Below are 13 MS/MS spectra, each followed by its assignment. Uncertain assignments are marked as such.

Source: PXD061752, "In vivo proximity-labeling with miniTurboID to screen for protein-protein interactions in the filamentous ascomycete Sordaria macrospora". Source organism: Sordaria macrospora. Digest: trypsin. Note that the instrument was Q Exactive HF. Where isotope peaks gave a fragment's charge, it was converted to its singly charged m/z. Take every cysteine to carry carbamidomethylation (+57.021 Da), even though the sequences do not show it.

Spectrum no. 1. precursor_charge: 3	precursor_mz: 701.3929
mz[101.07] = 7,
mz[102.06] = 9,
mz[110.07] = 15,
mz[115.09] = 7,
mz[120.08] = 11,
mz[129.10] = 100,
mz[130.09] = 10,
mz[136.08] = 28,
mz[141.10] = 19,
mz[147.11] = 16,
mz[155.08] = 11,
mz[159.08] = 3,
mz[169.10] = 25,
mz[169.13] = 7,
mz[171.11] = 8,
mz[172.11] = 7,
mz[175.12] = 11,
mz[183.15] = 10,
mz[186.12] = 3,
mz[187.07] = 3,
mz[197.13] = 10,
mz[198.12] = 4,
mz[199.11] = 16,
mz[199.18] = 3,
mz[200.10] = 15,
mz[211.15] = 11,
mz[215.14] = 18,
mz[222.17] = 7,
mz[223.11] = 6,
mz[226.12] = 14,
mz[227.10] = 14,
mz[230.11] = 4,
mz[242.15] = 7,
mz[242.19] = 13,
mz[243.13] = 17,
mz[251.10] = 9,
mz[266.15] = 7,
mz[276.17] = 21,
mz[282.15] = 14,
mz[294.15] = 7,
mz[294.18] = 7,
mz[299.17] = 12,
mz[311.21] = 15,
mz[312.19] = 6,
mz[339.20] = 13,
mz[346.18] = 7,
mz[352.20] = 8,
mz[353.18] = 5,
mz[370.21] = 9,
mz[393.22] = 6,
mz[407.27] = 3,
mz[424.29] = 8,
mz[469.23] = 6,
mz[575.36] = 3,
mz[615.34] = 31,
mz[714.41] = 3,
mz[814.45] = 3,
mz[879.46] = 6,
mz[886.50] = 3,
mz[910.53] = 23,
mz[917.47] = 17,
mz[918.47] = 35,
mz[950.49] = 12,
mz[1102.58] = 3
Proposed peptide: LLTTEGVGAFYAGFGPILFK via the M+1 peak
Confidence: about even
Precursor neutral mass: 2101.157 Da (M+1 peak)
Assigned peaks:
immonium E: 102.06
immonium F: 120.08
y1-H2O: 129.10
y1-NH3: 130.09
immonium Y: 136.08
y1: 147.11
a2: 199.18
y2: 294.18
y3: 407.27
b6: 615.34
b7: 714.41

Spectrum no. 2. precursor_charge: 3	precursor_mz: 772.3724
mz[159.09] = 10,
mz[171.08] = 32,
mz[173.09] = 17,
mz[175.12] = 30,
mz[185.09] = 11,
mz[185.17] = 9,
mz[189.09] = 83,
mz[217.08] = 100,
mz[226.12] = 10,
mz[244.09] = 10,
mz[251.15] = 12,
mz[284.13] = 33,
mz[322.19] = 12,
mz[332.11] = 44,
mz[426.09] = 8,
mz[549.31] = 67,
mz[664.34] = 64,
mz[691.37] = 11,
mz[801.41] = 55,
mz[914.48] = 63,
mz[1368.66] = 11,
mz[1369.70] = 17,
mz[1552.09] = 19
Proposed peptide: SEDPGEGFKPSNGVLHDLNFR
Confidence: highly likely
PTMs: none; Explained intensity: 80%; Source protein: Biotin carboxylase (SMACR_09567, A0A8S8ZG96); Position in protein: 453-473; Species: Sordaria macrospora; Precursor neutral mass: 2314.095 Da
Assigned peaks:
y1: 175.12
int(PS): 185.09
a2: 189.09
b2: 217.08
int(GEG): 244.09
int(LH): 251.15
int(PGE): 284.13
y2: 322.19
b3: 332.11
y4: 549.31
y5: 664.34
y6: 801.41
y7: 914.48

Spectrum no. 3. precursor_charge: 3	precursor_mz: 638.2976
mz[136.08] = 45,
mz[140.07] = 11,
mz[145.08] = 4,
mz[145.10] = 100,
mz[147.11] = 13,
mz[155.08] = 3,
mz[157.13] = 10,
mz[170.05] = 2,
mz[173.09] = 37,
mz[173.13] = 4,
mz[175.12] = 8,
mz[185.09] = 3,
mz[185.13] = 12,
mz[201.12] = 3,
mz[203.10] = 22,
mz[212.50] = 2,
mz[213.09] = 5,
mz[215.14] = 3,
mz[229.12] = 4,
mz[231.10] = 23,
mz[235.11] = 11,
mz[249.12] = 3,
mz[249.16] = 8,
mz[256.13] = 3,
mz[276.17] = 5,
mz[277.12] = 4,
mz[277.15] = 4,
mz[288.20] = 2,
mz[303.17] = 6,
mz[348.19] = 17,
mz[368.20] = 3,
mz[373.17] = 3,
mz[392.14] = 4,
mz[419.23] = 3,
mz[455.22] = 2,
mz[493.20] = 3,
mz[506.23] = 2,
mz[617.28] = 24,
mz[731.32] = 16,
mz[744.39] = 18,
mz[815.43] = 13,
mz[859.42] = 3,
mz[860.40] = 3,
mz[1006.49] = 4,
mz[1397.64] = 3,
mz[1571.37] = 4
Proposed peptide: TATEIDFEFKNPES(fo)EK
Confidence: about even
Precursor neutral mass: 1911.871 Da
Assigned peaks:
a2: 145.10
y1: 147.11
b2-H2O: 155.08
b2: 173.09
int(ID-CO): 201.12
int(TE-CO): 203.10
int(TE-H2O): 213.09
int(ID): 229.12
int(TE): 231.10
int(FE-CO): 249.12
b3-H2O: 256.13
int(FK): 276.17
int(FE): 277.12
y3-H2O: 373.17
int(DFE): 392.14
y5: 617.28
y6: 731.32
y7: 859.42
y8: 1006.49
y11: 1397.64

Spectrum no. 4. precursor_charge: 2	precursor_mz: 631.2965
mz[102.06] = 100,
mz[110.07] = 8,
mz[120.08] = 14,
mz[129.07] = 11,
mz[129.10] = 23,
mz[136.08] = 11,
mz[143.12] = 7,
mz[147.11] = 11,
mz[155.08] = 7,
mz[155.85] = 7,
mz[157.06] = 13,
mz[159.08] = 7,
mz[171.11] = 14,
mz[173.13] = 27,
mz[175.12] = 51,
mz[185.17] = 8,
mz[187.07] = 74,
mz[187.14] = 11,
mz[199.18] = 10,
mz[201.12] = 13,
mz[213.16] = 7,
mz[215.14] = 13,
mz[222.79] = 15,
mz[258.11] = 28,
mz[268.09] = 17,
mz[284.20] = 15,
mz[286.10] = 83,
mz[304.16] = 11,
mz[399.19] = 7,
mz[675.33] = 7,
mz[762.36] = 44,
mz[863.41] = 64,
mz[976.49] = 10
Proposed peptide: (fo)-AGELTSEELER
Confidence: more likely than not
Precursor neutral mass: 1260.578 Da
Assigned peaks:
immonium E: 102.06
a2: 129.07
b2: 157.06
int(GE-CO): 159.08
y1: 175.12
int(GE): 187.07
int(LT-CO): 187.14
int(LT): 215.14
a3: 258.11
b3-H2O: 268.09
b3: 286.10
y2: 304.16
b4: 399.19
y5: 675.33
y6: 762.36
y7: 863.41
y8: 976.49

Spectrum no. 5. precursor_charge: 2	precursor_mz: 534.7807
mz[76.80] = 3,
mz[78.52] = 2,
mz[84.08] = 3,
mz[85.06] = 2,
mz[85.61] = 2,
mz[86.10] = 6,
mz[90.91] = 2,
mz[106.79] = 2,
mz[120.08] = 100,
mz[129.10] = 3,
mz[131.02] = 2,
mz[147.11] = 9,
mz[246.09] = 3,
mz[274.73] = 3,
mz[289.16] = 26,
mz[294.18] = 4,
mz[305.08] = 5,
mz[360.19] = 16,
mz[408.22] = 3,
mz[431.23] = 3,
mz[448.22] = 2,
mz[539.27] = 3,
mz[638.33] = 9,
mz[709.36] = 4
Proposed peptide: (fo)-IFAAVMNFK
Confidence: highly likely
PTMs: formylation on the N-terminus; Explained intensity: 88%; Source protein: Elongation factor 2 (SMACR_00852, A0A8S9A7J5); Position in protein: 285-293; Species: Sordaria macrospora; Precursor neutral mass: 1067.547 Da
Assigned peaks:
immonium K-NH3: 84.08
immonium L/I: 86.10
immonium F: 120.08
y1-H2O: 129.10
y1: 147.11
int(MN): 246.09
b2: 289.16
y2: 294.18
b3: 360.19
y3: 408.22
b4: 431.23
y4: 539.27
y5: 638.33
y6: 709.36

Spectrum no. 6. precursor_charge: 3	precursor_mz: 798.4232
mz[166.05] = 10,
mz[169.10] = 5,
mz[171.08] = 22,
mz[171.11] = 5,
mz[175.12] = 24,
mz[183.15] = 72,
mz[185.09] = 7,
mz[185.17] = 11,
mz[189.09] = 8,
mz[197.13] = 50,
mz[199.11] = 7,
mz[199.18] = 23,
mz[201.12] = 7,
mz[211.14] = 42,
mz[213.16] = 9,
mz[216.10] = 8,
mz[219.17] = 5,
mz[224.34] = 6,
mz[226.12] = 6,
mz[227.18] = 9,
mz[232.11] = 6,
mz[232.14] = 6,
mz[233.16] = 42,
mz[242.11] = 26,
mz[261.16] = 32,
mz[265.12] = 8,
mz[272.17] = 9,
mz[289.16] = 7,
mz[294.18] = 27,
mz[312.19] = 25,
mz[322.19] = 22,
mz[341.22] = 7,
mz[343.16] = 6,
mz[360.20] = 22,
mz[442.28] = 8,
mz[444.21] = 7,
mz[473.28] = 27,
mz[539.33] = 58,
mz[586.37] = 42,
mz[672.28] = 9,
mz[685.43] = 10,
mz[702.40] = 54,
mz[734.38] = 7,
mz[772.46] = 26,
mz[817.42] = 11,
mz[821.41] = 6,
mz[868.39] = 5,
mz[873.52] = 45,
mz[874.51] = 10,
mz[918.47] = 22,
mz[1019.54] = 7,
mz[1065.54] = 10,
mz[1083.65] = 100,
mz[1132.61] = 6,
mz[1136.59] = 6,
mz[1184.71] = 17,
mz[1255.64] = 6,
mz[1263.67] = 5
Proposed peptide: STATTTGSTNTSVTPITSVLIANR
Confidence: highly likely
PTMs: none; Explained intensity: 41%; Source protein: Uncharacterized protein (SMACR_01282, A0A8S8ZXI4); Position in protein: 38-61; Species: Sordaria macrospora; Precursor neutral mass: 2392.248 Da
Assigned peaks:
b2-H2O: 171.08
y1: 175.12
b2: 189.09
b3-H2O: 242.11
y2: 289.16
int(TPI-H2O): 294.18
int(TPI): 312.19
b4-H2O: 343.16
y3: 360.20
b5-H2O: 444.21
y4: 473.28
y5: 586.37
y6: 685.43
y7: 772.46
y8: 873.52
y10: 1083.65
y11: 1184.71

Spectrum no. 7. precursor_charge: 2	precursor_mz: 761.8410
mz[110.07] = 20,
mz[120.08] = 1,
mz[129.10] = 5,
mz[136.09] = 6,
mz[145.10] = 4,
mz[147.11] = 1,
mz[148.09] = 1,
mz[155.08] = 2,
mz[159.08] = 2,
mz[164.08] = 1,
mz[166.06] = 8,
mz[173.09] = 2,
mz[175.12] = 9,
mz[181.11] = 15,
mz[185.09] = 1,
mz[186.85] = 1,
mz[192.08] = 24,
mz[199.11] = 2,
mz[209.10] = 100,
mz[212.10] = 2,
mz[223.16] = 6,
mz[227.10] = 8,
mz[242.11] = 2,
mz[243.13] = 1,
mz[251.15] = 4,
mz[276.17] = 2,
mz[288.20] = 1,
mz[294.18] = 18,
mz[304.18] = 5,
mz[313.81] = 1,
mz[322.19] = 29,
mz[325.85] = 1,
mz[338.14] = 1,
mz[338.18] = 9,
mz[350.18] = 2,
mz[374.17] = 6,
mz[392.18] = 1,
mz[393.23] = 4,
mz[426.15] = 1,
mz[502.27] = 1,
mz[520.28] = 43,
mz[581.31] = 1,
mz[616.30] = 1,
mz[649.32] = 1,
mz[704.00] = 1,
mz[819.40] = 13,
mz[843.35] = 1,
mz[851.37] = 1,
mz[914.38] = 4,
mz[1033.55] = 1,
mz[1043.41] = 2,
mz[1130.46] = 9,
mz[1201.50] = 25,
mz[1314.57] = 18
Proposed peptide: AHIASEACMAE(me)YR
Confidence: highly likely
PTMs: methylation on E11; Explained intensity: 60%; Source protein: Biotin carboxylase (SMACR_09567, A0A8S8ZG96); Position in protein: 581-593; Species: Sordaria macrospora; Precursor neutral mass: 1521.667 Da
Assigned peaks:
immonium H: 110.07
int(AS): 159.08
y1: 175.12
a2: 181.11
b2: 209.10
int(HI-CO): 223.16
int(HI): 251.15
b3-H2O: 304.18
b3: 322.19
y2: 338.18
b4: 393.23
y6: 843.35
y7: 914.38
y8: 1043.41
y9: 1130.46
y10: 1201.50
y11: 1314.57

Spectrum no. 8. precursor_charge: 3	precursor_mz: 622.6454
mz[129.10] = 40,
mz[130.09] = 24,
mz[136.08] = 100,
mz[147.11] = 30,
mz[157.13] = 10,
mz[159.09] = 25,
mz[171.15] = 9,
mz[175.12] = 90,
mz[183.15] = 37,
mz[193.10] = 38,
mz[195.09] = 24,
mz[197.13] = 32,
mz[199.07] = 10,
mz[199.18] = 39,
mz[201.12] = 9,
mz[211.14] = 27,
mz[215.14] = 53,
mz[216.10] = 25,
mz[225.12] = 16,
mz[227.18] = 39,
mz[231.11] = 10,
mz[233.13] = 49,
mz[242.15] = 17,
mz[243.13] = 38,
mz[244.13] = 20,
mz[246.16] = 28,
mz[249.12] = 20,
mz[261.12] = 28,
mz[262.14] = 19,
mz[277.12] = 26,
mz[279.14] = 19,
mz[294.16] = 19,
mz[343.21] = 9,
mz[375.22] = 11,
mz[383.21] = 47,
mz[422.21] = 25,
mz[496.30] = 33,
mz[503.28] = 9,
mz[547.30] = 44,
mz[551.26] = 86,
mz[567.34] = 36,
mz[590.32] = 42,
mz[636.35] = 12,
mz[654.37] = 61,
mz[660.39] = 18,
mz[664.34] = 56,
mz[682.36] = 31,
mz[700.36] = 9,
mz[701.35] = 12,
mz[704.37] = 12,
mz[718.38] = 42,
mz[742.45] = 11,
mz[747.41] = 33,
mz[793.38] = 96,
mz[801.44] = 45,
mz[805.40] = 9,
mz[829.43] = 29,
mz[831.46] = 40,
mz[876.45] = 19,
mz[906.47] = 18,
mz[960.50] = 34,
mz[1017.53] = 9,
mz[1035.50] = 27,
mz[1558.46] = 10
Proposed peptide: (fo)-LPYSEFTAQFSALHAR
Confidence: about even
Alternative assignments: LPYS(fo)EFTAQFSALHAR - less likely; LPYSEFT(fo)AQFSALHAR - less likely
The peaks do not settle the modification site.
Source protein: Biotin carboxylase (SMACR_09567, A0A8S8ZG96); Position in protein: 830-845; Species: Sordaria macrospora; Precursor neutral mass: 1864.914 Da
Assigned peaks for the leading candidate:
immonium Y: 136.08
y1: 175.12
a2: 211.14
y2: 246.16
y3: 383.21
y4: 496.30
y5: 567.34
y6: 654.37
y7: 801.44
y14-H2O++: 805.40

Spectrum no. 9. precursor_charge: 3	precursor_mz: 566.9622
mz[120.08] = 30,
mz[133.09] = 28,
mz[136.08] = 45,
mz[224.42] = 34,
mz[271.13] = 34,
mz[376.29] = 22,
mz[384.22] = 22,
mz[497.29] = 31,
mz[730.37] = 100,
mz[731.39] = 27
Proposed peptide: (fo)-EILIQCALPSLEER
Confidence: about even
Precursor neutral mass: 1697.865 Da
Assigned peaks:
b2: 271.13
b3: 384.22
b4: 497.29
y6: 730.37

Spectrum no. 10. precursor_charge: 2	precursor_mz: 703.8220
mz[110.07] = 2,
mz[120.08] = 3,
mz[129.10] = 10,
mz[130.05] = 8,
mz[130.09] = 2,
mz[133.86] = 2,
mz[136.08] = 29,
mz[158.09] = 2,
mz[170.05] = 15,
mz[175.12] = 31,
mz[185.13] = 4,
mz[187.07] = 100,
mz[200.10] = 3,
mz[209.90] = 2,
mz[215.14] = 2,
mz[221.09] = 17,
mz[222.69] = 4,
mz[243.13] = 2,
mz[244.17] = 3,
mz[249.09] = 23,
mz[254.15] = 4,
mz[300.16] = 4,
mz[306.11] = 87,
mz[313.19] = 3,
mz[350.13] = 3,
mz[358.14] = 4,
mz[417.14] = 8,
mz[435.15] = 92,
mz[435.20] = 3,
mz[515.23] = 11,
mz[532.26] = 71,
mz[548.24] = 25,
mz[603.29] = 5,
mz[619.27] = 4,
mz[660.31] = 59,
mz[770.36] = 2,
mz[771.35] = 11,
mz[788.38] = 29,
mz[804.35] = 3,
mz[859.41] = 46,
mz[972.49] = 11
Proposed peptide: (fo)-GYGELAQGAPMER
Confidence: highly likely
PTMs: formylation on the N-terminus; Explained intensity: 93%; Source protein: PRO11 (pro11, A0A8S8ZGG8); Position in protein: 266-278; Species: Sordaria macrospora; Precursor neutral mass: 1405.629 Da
Assigned peaks:
immonium Y: 136.08
y1-NH3: 158.09
y1: 175.12
int(LA): 185.13
int(GE): 187.07
int(AQ): 200.10
int(EL-CO): 215.14
a2: 221.09
int(EL): 243.13
b2: 249.09
int(GEL): 300.16
b3: 306.11
int(LAQ): 313.19
int(YGE): 350.13
int(PME): 358.14
b4-H2O: 417.14
b4: 435.15
y3: 435.20
y4-NH3: 515.23
y4: 532.26
b5: 548.24
y5: 603.29
b6: 619.27
y6: 660.31
y7-H2O: 770.36
y7-NH3: 771.35
y7: 788.38
b8: 804.35
y8: 859.41
y9: 972.49

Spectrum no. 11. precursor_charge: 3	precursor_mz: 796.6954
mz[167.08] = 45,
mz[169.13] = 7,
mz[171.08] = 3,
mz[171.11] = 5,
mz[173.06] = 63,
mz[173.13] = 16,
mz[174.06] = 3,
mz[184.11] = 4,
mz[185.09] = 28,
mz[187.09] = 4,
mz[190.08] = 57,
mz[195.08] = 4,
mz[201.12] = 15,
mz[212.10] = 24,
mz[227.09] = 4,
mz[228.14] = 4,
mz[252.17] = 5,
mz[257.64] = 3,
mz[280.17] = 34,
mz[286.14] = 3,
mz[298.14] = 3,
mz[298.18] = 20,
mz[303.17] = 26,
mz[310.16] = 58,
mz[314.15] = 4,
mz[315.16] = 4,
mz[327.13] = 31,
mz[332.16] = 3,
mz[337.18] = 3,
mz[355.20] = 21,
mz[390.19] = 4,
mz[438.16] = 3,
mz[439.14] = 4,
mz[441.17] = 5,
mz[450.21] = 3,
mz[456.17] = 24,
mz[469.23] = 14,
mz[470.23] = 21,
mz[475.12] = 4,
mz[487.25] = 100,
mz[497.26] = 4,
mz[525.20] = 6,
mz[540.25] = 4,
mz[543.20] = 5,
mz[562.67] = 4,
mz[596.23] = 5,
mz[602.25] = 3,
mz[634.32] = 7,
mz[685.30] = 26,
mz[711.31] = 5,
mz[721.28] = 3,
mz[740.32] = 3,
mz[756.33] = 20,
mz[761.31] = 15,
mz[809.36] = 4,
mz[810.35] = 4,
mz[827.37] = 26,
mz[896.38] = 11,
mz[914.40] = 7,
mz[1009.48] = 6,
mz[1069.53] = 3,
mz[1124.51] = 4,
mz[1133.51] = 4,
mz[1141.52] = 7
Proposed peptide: SENK(bio)AASINPNDESAFPSLGN
Confidence: highly likely
PTMs: biotinylation on K4; Explained intensity: 77%; Source protein: Hyaluronan/mRNA-binding protein domain-containing protein (SMACR_05296, A0A8S8ZNC7); Position in protein: 300-320; Species: Sordaria macrospora; Precursor neutral mass: 2387.064 Da
Assigned peaks:
int(PS-H2O): 167.08
int(LG): 171.11
y2-NH3: 173.06
int(SI-CO): 173.13
y2-NH3 iso1: 174.06
int(NP-CO): 184.11
int(PS): 185.09
y2: 190.08
int(SI): 201.12
int(NP): 212.10
int(IN): 228.14
int(PSL-H2O): 280.17
y3-NH3: 286.14
int(PSL): 298.18
y3: 303.17
int(FPS-H2O): 314.15
int(SIN): 315.16
int(PND): 327.13
int(FPS): 332.16
int(PSLG): 355.20
int(NPND): 441.17
int(PNDE): 456.17
y5-NH3: 470.23
y5: 487.25
int(K(bio)AA): 497.26
int(PNDES): 543.20
y6: 634.32
b4: 685.30
b5: 756.33
b6-H2O: 809.36
b6: 827.37
b7: 914.40
b8-H2O: 1009.48
b9-NH3: 1124.51

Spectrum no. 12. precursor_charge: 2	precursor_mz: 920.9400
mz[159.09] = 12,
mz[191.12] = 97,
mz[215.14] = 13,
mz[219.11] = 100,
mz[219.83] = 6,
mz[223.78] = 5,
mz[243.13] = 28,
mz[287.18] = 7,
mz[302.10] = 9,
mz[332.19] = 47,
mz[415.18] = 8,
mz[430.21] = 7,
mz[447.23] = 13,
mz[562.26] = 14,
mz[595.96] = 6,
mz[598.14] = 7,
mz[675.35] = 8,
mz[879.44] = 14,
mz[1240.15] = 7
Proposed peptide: AFIEGDVETGFIDNWK
Confidence: highly likely
PTMs: none; Explained intensity: 91%; Source protein: Uncharacterized protein (SMACR_01282, A0A8S8ZXI4); Position in protein: 486-501; Species: Sordaria macrospora; Precursor neutral mass: 1839.865 Da
Assigned peaks:
immonium W: 159.09
a2: 191.12
int(IE-CO): 215.14
b2: 219.11
int(IE): 243.13
int(EGD): 302.10
b3: 332.19
int(IEGD): 415.18
y3-NH3: 430.21
y3: 447.23
y4: 562.26
y5: 675.35
y7: 879.44

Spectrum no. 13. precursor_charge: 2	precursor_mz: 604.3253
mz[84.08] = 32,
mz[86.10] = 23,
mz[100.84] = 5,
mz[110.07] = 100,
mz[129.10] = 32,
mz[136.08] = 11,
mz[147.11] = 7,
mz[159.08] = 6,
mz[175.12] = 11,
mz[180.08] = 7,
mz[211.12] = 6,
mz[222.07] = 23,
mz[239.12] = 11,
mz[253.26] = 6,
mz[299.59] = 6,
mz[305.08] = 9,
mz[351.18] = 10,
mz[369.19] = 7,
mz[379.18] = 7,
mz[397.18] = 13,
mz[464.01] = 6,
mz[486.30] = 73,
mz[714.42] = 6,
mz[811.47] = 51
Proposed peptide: SATHPIDPITR
Confidence: almost certain
PTMs: none; Explained intensity: 67%; Source protein: Maltose/galactoside acetyltransferase domain-containing protein (SMACR_08658, A0A8S8ZKL0); Position in protein: 148-158; Species: Sordaria macrospora; Precursor neutral mass: 1206.636 Da
Assigned peaks:
immonium L/I: 86.10
immonium H: 110.07
b2: 159.08
y1: 175.12
int(TH-CO): 211.12
int(TH): 239.12
a4: 369.19
b4-H2O: 379.18
b4: 397.18
y4: 486.30
y6: 714.42
y7: 811.47